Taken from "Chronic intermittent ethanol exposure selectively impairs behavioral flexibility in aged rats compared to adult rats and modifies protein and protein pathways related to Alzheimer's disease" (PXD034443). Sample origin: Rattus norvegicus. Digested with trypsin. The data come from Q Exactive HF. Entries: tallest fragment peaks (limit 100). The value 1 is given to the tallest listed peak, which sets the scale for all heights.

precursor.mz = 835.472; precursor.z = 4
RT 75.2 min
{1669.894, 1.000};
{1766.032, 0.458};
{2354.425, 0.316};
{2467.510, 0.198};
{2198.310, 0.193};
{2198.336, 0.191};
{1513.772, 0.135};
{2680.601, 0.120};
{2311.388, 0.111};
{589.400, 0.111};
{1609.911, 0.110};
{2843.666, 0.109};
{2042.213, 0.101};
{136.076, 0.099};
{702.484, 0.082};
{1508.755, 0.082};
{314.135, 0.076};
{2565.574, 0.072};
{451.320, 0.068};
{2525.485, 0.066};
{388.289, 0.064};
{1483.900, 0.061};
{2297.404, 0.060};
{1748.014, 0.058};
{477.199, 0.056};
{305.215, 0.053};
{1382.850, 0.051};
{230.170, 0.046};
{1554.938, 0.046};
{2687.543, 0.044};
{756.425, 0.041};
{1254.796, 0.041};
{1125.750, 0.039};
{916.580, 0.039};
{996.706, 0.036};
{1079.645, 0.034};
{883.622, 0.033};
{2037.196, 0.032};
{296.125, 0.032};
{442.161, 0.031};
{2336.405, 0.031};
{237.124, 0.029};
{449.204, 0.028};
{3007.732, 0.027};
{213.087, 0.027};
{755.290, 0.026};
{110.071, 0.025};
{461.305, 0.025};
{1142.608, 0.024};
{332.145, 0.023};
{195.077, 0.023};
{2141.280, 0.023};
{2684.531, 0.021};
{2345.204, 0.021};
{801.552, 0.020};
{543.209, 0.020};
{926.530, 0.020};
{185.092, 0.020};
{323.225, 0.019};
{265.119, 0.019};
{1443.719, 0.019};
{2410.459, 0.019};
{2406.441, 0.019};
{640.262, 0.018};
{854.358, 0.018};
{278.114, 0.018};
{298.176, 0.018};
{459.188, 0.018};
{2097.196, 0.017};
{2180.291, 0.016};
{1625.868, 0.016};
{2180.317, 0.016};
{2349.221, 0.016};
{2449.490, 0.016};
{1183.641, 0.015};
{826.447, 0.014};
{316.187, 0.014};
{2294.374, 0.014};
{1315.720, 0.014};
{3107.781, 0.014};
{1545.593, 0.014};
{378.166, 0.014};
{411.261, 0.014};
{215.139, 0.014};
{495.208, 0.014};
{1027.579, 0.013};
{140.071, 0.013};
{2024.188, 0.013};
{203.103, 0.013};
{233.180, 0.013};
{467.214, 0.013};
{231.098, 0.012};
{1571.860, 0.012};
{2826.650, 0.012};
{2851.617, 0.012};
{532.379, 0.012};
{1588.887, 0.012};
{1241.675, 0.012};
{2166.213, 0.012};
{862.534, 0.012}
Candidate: ETTYYDVLGVK[TMTpro]PNATQEELK[TMTpro]K[TMTpro]
Chance of being right: 99%
PTMs: a TMTpro tag on K11, a TMTpro tag on K20 and a TMTpro tag on K21
Monoisotopic mass: 3337.8591 Da
Share of listed intensity explained: 44%
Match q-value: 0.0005
Observed mass: 3337.859 Da
Fragment annotation: 451.320 y1; 883.622 y2; 996.706 y3; 1125.750 y4; 1254.796 y5; 1382.850 y6; 1483.900 y7; 1554.938 y8; 1766.032 y10; 2198.336 y11; 2297.404 y12; 2354.425 y13; 2467.510 y14; 3007.732 y18; 231.098 b2; 332.145 b3; 495.208 b4; 1748.014 y10-H2O; 2180.317 y11-H2O; 2336.405 y13-H2O; 2449.490 y14-H2O; 2826.650 y17-H2O; 213.087 b2-H2O; 314.135 b3-H2O; 477.199 b4-H2O; 640.262 b5-H2O; 755.290 b6-H2O; 854.358 b7-H2O; 203.103 a2; 467.214 a4; 378.166 int. YDV; 442.161 int. YYD; 543.209 int. TYYD; 589.400 int. GVK[TMTpro]; 702.484 int. LGVK[TMTpro]; 136.076 imm(Y); 305.215 intact tag